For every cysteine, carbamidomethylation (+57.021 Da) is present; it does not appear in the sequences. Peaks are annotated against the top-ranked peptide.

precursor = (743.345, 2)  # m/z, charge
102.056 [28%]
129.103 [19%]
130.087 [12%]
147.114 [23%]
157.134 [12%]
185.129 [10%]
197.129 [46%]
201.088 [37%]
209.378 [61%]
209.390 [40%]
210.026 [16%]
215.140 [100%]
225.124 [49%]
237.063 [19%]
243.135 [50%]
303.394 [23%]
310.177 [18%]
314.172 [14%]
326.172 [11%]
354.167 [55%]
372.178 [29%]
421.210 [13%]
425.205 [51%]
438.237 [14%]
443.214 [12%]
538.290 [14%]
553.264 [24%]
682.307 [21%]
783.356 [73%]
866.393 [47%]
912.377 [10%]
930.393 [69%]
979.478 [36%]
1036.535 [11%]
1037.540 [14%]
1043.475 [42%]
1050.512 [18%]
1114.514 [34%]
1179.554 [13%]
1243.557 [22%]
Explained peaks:
215.140  a2
783.356  y6
930.393  y7
354.167  b3-18
425.205  b4-18
243.135  b2
225.124  b2-18
866.393  y7-64
1043.475  y8
201.088  internal EA
979.478  y8-64
1114.514  y9
372.178  b3
102.056  a1
553.264  y4
147.114  y1
1243.557  y10
682.307  y5
129.103  y1-18
310.177  y2
1050.512  y9-64
314.172  internal LEA
538.290  b5-18
438.237  y3
1179.554  y10-64
421.210  y3-17
157.134  internal AL-28
130.087  y1-17
443.214  b4
912.377  y7-18
185.129  internal AL
ID: ELEALM[Oxidation]TEDQYK (99%)
Modified residues: oxidation on M6; Elemental formula: C63H100N14O25S; Backbone bonds with an ion: 10 of 11; Source protein: Glycine cleavage system H protein, mitochondrial (ppl, Q9U616); Precursor neutral mass: 1484.675 Da; Residues whose order the peaks leave open: E1-L2

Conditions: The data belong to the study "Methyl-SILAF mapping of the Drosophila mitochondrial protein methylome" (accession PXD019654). Sample from Drosophila melanogaster. The protease here was trypsin. Fragmentation method: HCD.